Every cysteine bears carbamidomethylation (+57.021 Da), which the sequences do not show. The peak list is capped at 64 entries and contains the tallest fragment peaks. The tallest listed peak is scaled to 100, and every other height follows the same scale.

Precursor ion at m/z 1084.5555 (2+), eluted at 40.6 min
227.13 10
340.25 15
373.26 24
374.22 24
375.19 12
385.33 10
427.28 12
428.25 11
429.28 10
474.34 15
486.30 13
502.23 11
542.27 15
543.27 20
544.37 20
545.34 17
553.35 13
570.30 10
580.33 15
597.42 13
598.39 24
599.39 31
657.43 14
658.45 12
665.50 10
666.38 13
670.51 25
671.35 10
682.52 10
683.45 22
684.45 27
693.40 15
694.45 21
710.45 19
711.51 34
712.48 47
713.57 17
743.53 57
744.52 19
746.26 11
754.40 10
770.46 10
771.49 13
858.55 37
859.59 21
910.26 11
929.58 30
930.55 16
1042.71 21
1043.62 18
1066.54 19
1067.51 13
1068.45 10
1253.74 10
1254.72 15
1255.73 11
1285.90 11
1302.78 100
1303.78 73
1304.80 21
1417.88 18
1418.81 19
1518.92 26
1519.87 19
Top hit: LSGFNMTDPYLAN(deam)GIVIVSR (fairly confident)
Mods: deamidation on N13
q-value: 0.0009
Precursor neutral mass: 2167.096 Da
Order not fixed by the main ion series: L1-M6, P9-Y10, G14-V16, I17-R20
Peak assignments:
- y4, 474.34
- b5-NH3, 502.23
- y7, 743.53
- y7 isotope, 744.52
- y8, 858.55
- y8 isotope, 859.59
- y9, 929.58
- y9 isotope, 930.55
- y10, 1042.71
- y10 isotope, 1043.62
- y12, 1302.78
- y12 isotope, 1303.78
- y13, 1417.88
- y13 isotope, 1418.81
- y14, 1518.92
- y14 isotope, 1519.87

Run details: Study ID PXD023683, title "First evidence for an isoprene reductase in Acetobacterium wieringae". Conditions of this sample: organism: enrichment culture (Acetobacterium wieringae and Comamonas sp.); material: cells; medium: H2/bicarbonate minimal medium; treatment: isoprene; time: 10 days. Protein digestion was performed with trypsin. Peptides were fragmented with HCD and the spectra were recorded on Orbitrap Fusion Lumos. Expect fragment mass errors of up to 0.5 m/z.